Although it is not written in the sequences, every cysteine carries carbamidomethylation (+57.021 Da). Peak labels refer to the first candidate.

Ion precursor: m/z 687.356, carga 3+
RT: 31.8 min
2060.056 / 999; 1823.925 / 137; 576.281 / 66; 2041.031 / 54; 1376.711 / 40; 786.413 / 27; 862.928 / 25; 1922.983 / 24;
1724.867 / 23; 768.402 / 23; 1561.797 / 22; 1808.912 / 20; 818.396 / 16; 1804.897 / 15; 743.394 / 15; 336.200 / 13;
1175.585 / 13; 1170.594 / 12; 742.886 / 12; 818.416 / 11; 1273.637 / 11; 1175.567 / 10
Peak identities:
y5 576.281
y7 818.416
y10 1175.567
y14 1561.797
y15 1724.867
y15 2+ 862.928
y16 1823.925
y17 1922.983
b3 336.200
b7 786.413
b13 2+ 742.886
b7-H2O 768.402
b16-H2O 1808.912
parent 2060.056
b13 2+ isotope 743.394
Assignment: HVVYSVTVN(+0.98)NKEIPNMSK
Assignment confidence: about even, 45%
Close rivals: HVVYSVTVNN(+0.98)KEIPNMSK (about even, 45%)
The doubt is over which residue is modified.
Source protein: Uncharacterized protein (D1632_15940, A0A3M7LA08)
Position in protein: 98-115

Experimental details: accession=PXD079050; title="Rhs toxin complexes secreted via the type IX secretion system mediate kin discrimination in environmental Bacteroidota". Derived from Chryseobacterium nematophagum. Sample details: material: culture supernatant (secreted proteins); genotype: wild type; time: overnight culture; extract: TCA precipitation. The peptides come from proteins digested with trypsin. Run on timsTOF HT.